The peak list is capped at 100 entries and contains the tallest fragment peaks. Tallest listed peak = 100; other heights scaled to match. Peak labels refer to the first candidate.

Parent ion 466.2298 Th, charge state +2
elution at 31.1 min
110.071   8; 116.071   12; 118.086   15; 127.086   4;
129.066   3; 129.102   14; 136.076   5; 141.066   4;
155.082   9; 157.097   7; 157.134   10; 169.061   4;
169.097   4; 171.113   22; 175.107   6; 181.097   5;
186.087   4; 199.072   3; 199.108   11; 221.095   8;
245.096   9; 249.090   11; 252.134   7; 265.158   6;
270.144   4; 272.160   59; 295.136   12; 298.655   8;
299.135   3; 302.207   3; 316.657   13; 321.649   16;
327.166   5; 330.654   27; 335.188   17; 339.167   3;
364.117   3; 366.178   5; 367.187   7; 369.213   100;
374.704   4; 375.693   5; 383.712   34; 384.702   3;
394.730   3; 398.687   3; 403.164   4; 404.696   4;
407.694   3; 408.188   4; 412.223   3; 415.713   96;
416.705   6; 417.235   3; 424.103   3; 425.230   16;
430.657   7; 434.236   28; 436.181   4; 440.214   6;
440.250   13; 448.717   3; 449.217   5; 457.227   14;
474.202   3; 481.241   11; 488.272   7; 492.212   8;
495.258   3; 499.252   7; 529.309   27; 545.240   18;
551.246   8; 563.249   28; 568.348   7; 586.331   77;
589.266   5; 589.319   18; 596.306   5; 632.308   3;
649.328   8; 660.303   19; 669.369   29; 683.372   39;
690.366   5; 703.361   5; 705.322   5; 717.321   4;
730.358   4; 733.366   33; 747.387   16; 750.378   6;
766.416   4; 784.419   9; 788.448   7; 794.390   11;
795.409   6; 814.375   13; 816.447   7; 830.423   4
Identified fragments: 118.086 = y1, 175.107 = y2, 272.160 = y3, 369.213 = y4, 440.250 = y5, 568.348 = y6, 683.372 = y7, 784.419 = y8, 249.090 = b2, 364.117 = b3, 492.212 = b4, 563.249 = b5, 660.303 = b6, 330.654 = b6^2, 814.375 = b8, 407.694 = b8^2, 157.097 = y2-H2O, 766.416 = y8-H2O, 383.712 = y8-H2O^2, 474.202 = b4-H2O, 499.252 = b5-CH4SO, 545.240 = b5-H2O, 596.306 = b6-CH4SO, 321.649 = b6-H2O^2, 750.378 = b8-CH4SO, 398.687 = b8-H2O^2, 221.095 = a2, 632.308 = a6, 457.227 = precursor-H2O^2, 252.134 = int(PPG)
Match: M(+15.99)TDKAPPGV - confident
Mods: oxidation on M1
Formula: C39H66N10O14S
Mass error: -3.2 ppm
Matched intensity: 40%
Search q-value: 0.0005
Source protein: Calcium/calmodulin-dependent protein kinase II inhibitor 1 (CAMK2N1, Q7Z7J9)
Protein positions: 70-78
Observed mass: 930.445 Da
Order not fixed by the main ion series: none
Probable second peptide in the scan: TPM(+15.99)GPGRTV, charge 2, m/z 466.24; its peaks: 199.108 = b2, 403.164 = b4, 529.309 = y5, 586.331 = y6, 733.366 = y7, 830.423 = y8

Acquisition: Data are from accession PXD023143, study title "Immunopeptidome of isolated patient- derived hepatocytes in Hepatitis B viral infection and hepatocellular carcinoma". This sample is of Homo sapiens origin. The sample: extract: HLA-I bound peptides (immunoprecipitation). The spectra come from peptides that were not subjected to protease digestion. The spectra come from Orbitrap Fusion Lumos, and fragmentation was by HCD.